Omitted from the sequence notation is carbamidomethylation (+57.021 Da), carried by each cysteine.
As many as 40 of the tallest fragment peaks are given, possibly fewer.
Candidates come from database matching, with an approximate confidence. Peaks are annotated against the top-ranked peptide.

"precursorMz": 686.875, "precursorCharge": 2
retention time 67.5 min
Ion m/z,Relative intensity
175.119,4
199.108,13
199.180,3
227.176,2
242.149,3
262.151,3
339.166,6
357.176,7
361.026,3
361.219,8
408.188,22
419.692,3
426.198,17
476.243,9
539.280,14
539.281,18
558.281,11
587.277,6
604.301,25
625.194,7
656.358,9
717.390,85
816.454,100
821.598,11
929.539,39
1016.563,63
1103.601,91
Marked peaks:
y7: 816.454
y10: 1103.601
y6: 717.390
y9: 1016.563
y8: 929.539
y5: 604.301
b6-H2O: 539.281
b5-H2O: 426.198
b2: 199.108
y4: 476.243
b7: 656.358
y3: 361.219
b4: 357.176
b4-H2O: 339.166
y5-NH3: 587.277
y1: 175.119
a3: 242.149
y2: 262.151
Peptide: (fo)-VAASSLVLQDVSR (confidence 90%)
Modifications: formylation on the N-terminus | Molecular formula: C58H101N17O21 | Share of listed intensity explained: 87% | Protein's organism: Chlamydomonas reinhardtii | Observed mass: 1371.735 Da | Stretches of unproven order: V1-A2

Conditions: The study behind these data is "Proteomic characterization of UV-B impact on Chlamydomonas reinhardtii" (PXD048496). The biological material was derived from Chlamydomonas reinhardtii. Sample conditions: material: cells, membrane-enriched pellet; treatment: control (UV-B blocked); time: 16 h; medium: High Salt Medium. Proteins were proteolysed with trypsin. The instrument used was Q Exactive HF.